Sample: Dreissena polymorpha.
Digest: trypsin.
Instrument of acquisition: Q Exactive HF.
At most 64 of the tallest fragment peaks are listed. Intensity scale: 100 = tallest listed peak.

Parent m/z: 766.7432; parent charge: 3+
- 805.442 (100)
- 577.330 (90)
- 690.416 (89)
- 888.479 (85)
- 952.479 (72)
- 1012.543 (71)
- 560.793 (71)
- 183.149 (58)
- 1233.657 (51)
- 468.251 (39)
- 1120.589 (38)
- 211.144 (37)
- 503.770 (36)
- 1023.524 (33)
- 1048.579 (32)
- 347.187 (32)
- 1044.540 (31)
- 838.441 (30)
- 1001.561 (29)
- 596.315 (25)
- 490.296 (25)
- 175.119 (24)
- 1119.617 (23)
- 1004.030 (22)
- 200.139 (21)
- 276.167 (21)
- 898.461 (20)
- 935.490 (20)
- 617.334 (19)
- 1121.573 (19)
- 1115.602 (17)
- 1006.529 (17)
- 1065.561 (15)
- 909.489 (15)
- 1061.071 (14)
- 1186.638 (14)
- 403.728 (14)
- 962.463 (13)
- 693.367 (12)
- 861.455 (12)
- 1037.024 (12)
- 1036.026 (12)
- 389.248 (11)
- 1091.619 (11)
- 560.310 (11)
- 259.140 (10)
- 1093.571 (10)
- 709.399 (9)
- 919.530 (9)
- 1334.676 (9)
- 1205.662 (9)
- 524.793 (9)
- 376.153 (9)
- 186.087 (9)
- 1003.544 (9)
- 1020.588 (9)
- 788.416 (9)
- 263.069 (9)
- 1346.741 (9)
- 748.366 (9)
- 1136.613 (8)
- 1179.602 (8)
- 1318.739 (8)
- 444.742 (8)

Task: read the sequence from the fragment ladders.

Precursor record: m/z 766.7432 | charge 3+ | neutral mass 2297.208 Da.

The y-ion series, read from the C-terminus, with a start of 19.018 (water plus a proton):
y1 175.119: +156.101 = R
y2 276.167: +101.048 = T
y3 389.248: +113.081 = L/I
y4 490.296: +101.048 = T
y5 577.330: +87.034 = S
y6 690.416: +113.086 = L/I
y7 805.442: +115.026 = D
y8 952.479: +147.037 = M(+15.99)
y9 1065.561: +113.082 = L/I
y10 1179.602: +114.041 = N
Step from the final y ion to the whole peptide (MH+): 1118.61 = a gap of unknown composition

b fragments, read from the N-terminus, starting with one proton (1.007):
b2 211.144: +210.137 = perhaps L/I + P (order unknown)
b ion 919.530: +708.386 = a gap of unknown composition
b ion 1048.579: +129.049 = E
b ion 1119.617: +71.038 = A
b ion 1233.657: +114.040 = N
b ion 1346.741: +113.084 = L/I

Together the steps give {210.137}{708.386}EANLM(+15.99)DLSTLTR, with each open stretch written as its mass. Read L as L or I.

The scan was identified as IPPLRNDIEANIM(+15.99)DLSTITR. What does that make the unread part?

210.137: IP, 210.137 by calculation
708.386: PLRNDI, 708.392 by calculation
Peptide mass: 2297.205 Da (calculated).

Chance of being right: 99%
Peak labels: 175.119 y1, 183.149 a2, 186.087 internal AN, 211.144 b2, 259.140 y2-NH3, 263.069 internal M(+15.99)D, 276.167 y2, 376.153 internal IM(+15.99)D, 389.248 y3, 403.728 b7^2, 490.296 y4, 524.793 b9^2, 560.310 b10^2, 577.330 y5, 596.315 internal PLRND, 617.334 b11^2, 690.416 y6, 693.367 internal PPLRND, 709.399 internal PLRNDI, 788.416 y7-NH3, 805.442 y7, 861.455 b15^2, 888.479 y8-CH4SO, 919.530 b8, 952.479 y8, 1001.561 y9-CH4SO, 1012.543 y18-CH4SO^2, 1020.588 a9, 1036.026 y18-NH3^2, 1044.540 y18^2, 1048.579 b9, 1065.561 y9, 1091.619 a10, 1115.602 y10-CH4SO, 1119.617 b10, 1179.602 y10, 1186.638 y11-CH4SO, 1205.662 a11, 1233.657 b11, 1318.739 a12, 1346.741 b12